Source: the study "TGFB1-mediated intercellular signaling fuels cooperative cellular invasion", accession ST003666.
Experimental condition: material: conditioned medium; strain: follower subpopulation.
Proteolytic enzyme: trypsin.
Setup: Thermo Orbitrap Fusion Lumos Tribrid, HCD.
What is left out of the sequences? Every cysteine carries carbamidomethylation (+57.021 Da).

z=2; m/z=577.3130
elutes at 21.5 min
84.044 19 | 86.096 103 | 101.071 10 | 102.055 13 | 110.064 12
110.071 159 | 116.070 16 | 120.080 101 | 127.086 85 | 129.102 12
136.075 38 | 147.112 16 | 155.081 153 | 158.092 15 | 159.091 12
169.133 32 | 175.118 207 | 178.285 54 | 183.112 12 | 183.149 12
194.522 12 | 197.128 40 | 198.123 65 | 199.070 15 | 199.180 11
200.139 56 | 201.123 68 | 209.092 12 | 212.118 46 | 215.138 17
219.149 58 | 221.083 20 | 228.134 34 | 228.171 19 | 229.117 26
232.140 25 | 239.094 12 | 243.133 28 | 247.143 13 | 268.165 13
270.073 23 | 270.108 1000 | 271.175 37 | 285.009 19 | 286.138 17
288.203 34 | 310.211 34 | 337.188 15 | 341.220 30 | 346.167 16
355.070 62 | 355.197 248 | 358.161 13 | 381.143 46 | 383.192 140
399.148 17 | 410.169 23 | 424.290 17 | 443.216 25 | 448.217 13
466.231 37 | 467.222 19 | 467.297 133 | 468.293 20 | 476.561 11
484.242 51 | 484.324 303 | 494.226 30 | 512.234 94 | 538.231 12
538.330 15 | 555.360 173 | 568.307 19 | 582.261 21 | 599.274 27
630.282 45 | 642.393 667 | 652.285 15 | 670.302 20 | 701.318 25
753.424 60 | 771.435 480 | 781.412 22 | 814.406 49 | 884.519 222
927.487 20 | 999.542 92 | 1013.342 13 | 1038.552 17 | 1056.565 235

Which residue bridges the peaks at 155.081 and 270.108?
The gap amounts to 115.027; the matching residue is aspartate (D) at residue mass 115.027.

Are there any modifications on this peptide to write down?
None.

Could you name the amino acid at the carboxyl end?
Arginine, symbol R.

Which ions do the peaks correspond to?
175.118 [y1+], 288.203 [y2+], 484.324 [y4+], 555.360 [y5+], 642.393 [y6+], 771.435 [y7+], 884.519 [y8+], 999.542 [y9+], 1056.565 [y10+], 155.081 [b2+], 270.108 [b3+], 383.192 [b4+], 512.234 [b5+], 670.302 [b7+], 158.092 [y1-NH3+], 271.175 [y2-NH3+], 467.297 [y4-NH3+], 538.330 [y5-NH3+], 753.424 [y7-H2O+], 1038.552 [y10-H2O+], 494.226 [b5-H2O+], 127.086 [a2+], 355.197 [a4+], 484.242 [a5+], 568.307 [prec-H2O++], 169.133 [int(PV-CO)], 197.128 [int(PV)], 201.123 [int(DL-CO)], 215.138 [int(LE-CO)], 229.117 [int(DL)], 243.133 [int(LE)], 268.165 [int(APV)], 286.138 [int(GDL)], 310.211 [int(PVL)], 358.161 [int(DLE)], 84.044 [Imm-E-H2O], 86.096 [Imm-L/I], 102.055 [Imm-E]

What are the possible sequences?
PGDLESAPVLR, 99%

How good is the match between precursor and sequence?
-2.1 ppm, based on a calculated m/z of 577.3142.

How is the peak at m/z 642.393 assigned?
What appears at m/z 642.393 is y6+, namely the last 6 residues (SAPVLR), charge 1+.

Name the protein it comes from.
Cation-independent mannose-6-phosphate receptor (IGF2R, P11717), residues 588 to 598.